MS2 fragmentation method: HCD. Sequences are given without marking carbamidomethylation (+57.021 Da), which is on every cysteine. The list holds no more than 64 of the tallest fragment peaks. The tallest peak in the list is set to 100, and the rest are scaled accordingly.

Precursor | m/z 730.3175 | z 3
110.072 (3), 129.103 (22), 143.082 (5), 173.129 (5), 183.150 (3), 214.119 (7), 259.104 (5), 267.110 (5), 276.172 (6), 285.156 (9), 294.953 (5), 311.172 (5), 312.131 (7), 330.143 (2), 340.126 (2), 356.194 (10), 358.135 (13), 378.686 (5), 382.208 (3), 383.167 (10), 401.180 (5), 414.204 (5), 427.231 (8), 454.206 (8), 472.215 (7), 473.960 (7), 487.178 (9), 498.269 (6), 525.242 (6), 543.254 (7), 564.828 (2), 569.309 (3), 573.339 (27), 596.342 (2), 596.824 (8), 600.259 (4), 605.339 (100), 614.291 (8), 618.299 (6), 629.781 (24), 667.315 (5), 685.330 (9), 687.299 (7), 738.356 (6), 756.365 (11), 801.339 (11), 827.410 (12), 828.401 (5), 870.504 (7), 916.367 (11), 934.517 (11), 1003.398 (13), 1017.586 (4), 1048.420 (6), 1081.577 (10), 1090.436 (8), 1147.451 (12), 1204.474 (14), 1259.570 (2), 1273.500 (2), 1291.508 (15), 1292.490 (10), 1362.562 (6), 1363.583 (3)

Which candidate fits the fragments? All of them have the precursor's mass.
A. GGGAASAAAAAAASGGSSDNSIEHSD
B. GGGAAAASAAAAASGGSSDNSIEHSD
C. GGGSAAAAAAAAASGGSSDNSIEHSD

Option C, GGGSAAAAAAAAASGGSSDNSIEHSD. Matched ions (b and y): 19 for A, 17 for B and 21 for C.

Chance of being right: 99%
Identified fragments: y13+ = 1291.508; y12+ = 1204.474; y9+ = 1003.398; y3+ = 358.135; y11+ = 1147.451; b12+ = 827.410; b11+ = 756.365; y7+ = 801.339; y8+ = 916.367; b6-H2O+ = 383.167; internal AAAA = 285.156; y4+ = 487.178; b10+ = 685.330; y10+ = 1090.436; b7-H2O+ = 454.206; b9+ = 614.291; internal AAA = 214.119; y6+ = 687.299; b7+ = 472.215; b8+ = 543.254; b5-H2O+ = 312.131; y14+ = 1362.562; b11-H2O+ = 738.356; b8-H2O+ = 525.242; internal EH = 267.110; b10-H2O+ = 667.315; b6+ = 401.180; b4+ = 259.104; internal AA = 143.082; y5+ = 600.259; immonium H = 110.072; y3-H2O+ = 340.126; y13-H2O+ = 1273.500; b5+ = 330.143